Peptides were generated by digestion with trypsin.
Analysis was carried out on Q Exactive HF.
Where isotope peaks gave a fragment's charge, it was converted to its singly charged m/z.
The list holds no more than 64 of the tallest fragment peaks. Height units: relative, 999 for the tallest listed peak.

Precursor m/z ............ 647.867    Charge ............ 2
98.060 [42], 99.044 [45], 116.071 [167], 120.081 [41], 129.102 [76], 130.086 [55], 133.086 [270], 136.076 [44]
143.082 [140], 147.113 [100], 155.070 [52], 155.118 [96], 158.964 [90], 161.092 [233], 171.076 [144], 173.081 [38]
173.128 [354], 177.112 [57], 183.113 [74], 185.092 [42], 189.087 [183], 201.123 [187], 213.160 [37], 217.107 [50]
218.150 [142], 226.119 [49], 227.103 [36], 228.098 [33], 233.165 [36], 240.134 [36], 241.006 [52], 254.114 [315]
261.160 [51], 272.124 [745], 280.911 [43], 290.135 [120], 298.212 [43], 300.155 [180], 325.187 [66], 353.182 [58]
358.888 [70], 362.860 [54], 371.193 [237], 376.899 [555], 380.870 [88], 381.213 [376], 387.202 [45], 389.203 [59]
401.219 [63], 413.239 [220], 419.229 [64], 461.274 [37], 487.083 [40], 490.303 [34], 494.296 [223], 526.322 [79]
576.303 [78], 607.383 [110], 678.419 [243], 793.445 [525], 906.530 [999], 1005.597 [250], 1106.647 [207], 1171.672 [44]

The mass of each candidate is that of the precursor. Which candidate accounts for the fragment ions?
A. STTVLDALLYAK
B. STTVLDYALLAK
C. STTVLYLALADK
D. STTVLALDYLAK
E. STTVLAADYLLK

Option A.

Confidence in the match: 99%
Annotation: 129.102 = y1-H2O+, 130.086 = y1-NH3+, 136.076 = imm Y, 147.113 = y1+, 161.092 = a2+, 171.076 = b2-H2O+, 189.087 = b2+, 201.123 = y2-NH3+, 213.160 = internal VL, 218.150 = y2+, 272.124 = b3-H2O+, 290.135 = b3+, 298.212 = internal ALL, 300.155 = internal LDA, 371.193 = b4-H2O+, 381.213 = y3+, 389.203 = b4+, 413.239 = internal LDAL, 461.274 = internal ALLY, 494.296 = y4+, 607.383 = y5+, 678.419 = y6+, 793.445 = y7+, 906.530 = y8+, 1005.597 = y9+, 1106.647 = y10+